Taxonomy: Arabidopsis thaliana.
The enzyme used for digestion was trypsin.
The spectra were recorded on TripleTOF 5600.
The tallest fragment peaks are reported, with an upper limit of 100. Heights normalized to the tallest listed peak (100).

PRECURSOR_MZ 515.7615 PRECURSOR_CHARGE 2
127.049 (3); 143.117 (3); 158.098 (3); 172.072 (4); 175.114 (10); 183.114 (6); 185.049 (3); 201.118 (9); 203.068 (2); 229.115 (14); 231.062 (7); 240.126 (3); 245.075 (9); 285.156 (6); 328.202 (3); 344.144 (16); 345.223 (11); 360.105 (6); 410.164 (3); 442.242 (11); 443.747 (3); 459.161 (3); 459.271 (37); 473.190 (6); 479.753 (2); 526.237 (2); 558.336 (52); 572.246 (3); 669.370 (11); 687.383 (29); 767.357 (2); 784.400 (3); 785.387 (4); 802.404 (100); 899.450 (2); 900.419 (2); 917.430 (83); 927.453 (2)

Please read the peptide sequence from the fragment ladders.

The precursor's neutral mass is 1029.508 Da, given m/z 515.7615 and charge 2+.

y series, reading in from the C-terminus, initial value water plus a proton (19.018):
y 345.223: +326.205 = a stretch that the mass alone does not identify
y 459.271: +114.048 = N
y 558.336: +99.065 = V
y 687.383: +129.047 = E
y 802.404: +115.021 = D
y 917.430: +115.026 = D
Final y -> MH+: 113.09 = L/I

b ladder as read from the N-terminus, with a proton (1.007) as the base:
b2 229.115: +228.108 = tentatively D + L/I, or E + V, or M + P, order unknown
b3 344.144: +115.029 = D
b4 473.190: +129.046 = E
b5 572.246: +99.056 = V

Putting the steps together: LDDEVN(326.205 Da). This is not a full sequence. Leu and Ile weigh the same, so both are written L.

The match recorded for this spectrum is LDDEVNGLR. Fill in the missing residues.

- GLR: calculated 326.207, observed 326.205
Whole peptide: calculated 1029.509 Da, measured 1029.508.

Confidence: 99%
Ions assigned:
345.223: y3
459.271: y4
558.336: y5
687.383: y6
802.404: y7
917.430: y8
229.115: b2
344.144: b3
473.190: b4
572.246: b5
328.202: y3-NH3
442.242: y4-NH3
669.370: y6-H2O
784.400: y7-H2O
785.387: y7-NH3
900.419: y8-NH3
172.072: internal NG
203.068: internal DD-CO
231.062: internal DD
245.075: internal DE
285.156: internal NGL
360.105: internal DDE